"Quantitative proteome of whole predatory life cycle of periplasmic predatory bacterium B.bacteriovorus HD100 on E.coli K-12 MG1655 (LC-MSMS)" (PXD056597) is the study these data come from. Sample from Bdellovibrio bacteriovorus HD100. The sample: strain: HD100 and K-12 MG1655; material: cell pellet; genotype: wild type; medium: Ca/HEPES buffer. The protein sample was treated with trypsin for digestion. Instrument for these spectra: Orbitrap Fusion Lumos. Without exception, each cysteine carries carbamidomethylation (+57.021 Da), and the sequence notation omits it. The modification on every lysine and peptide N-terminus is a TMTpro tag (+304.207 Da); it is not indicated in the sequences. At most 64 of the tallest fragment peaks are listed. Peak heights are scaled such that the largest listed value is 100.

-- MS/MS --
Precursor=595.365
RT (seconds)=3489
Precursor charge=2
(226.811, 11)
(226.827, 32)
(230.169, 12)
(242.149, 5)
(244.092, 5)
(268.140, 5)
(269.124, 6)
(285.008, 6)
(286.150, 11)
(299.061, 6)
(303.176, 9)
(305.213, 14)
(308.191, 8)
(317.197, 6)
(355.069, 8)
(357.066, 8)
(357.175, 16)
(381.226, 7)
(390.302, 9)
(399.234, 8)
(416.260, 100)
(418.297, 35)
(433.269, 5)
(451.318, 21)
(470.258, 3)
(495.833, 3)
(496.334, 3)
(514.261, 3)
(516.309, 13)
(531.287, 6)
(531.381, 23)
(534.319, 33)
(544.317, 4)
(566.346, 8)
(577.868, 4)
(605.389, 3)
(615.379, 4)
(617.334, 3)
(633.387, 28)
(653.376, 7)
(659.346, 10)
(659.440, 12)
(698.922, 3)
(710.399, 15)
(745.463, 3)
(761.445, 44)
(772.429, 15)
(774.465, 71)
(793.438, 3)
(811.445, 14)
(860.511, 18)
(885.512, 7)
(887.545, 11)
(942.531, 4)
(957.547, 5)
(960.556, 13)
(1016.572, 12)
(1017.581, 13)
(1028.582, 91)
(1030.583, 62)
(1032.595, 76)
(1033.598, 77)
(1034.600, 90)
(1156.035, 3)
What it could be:
1) LIQDIQR | fairly high, 95%
Molecular formula: C46[13C]7H93N13[15N]2O15
Calculated mass: 1188.7151 Da
Cleavages seen: 5 of 6
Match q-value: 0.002
Taxon: Bdellovibrio bacteriovorus
Precursor neutral mass: 1188.715 Da
Peak annotations:
y3	416.260
b4	774.465
b1	418.297
b2	531.381
IQD internal	357.175
y6	772.429
intact tag	305.213
b3	659.440
y2-NH3	286.150
b5	887.545
y5	659.346
a1	390.302
y2	303.176
y3-NH3	399.234
y4	531.287
y4-NH3	514.261
IQDI internal	470.258
Probably co-isolated: GATVQVITGSDK, charge 3, m/z 595.35; its peaks: b2 433.269, y1 451.318, b3 534.319, y2 566.346, b4 633.387, y3 653.376, y4 710.399, b5 761.445, y5 811.445, b6 860.511